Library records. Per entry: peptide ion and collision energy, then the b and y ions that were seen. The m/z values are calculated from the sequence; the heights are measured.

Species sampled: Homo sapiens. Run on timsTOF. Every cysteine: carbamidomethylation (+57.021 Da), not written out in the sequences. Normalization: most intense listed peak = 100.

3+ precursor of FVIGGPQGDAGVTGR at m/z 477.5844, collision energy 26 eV
280.661 36 y6^2+
417.250 30 b4
474.271 100 b5
592.805 67 y13^2+
699.382 74 b7
756.404 41 b8
957.475 28 y10

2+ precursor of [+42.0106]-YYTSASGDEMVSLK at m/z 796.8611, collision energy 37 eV
347.229 26 y3
369.145 83 b2
446.297 82 y4
470.192 82 b3
557.224 60 b4
577.338 42 y5
628.261 50 b5
706.380 57 y6
715.293 51 b6
821.407 40 y7
878.429 100 y8
965.461 43 y9
1016.384 20 b9
1036.498 58 y10
1123.530 77 y11
1147.425 29 b10
1224.578 77 y12
1333.525 44 b12
1387.641 21 y13

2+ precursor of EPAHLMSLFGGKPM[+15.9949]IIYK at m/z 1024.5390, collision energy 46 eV
423.260 43 y3
679.323 100 b6
766.355 28 b7
780.432 75 y6
879.439 60 b8
965.549 69 y8
1022.570 33 y9
1026.508 40 b9
1083.529 35 b10
1169.639 73 y10
1268.646 61 b12
1500.795 34 y13